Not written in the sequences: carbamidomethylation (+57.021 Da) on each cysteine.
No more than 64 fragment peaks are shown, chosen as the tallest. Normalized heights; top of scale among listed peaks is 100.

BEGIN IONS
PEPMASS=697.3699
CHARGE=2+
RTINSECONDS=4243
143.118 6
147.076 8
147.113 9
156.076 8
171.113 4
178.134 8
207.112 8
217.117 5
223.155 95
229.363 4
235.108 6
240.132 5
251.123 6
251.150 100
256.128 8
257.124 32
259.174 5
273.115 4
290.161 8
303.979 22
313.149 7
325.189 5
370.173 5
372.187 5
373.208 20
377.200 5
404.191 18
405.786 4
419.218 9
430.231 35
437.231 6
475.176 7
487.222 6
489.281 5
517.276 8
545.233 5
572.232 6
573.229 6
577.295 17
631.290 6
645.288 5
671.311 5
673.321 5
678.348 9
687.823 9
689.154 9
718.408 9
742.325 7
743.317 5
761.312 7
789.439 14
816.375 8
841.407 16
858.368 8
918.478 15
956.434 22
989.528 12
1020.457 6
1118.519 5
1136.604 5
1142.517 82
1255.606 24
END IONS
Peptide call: GLSFAEASASNLVK
Est. probability: 90%
Mods: none | Elemental formula: C61H100N16O21 | Mass error: +0.3 ppm | Backbone bonds with an ion: 7 of 13 | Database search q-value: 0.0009 | From protein: Adducin 3 (gamma) a (add3a, A0A2R8Q5P5) | Protein positions: 178-191 | Observed mass: 1392.725 Da | Order taken from the database: G1-L2, S8-V13
Annotated peaks:
147.113  y(1)
718.408  y(7)
789.439  y(8)
918.478  y(9)
989.528  y(10)
1136.604  y(11)
171.113  b(2)
240.132  b(3)-H2O
816.375  b(9)-H2O
143.118  a(2)
Probable co-eluting peptide: HLWDYTFGPEK [z=2] - b(2) 251.150, y(3) 373.208, y(4) 430.231, b(3) 437.231, y(5) 577.295, y(6) 678.348, y(7) 841.407, y(8) 956.434, b(8) 1020.457, y(9) 1142.517, y(10) 1255.606

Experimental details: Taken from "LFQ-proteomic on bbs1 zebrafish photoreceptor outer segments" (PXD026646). The material is from Danio rerio. Proteolysis was carried out with trypsin. Acquisition details: instrument Q Exactive HF, fragmentation HCD.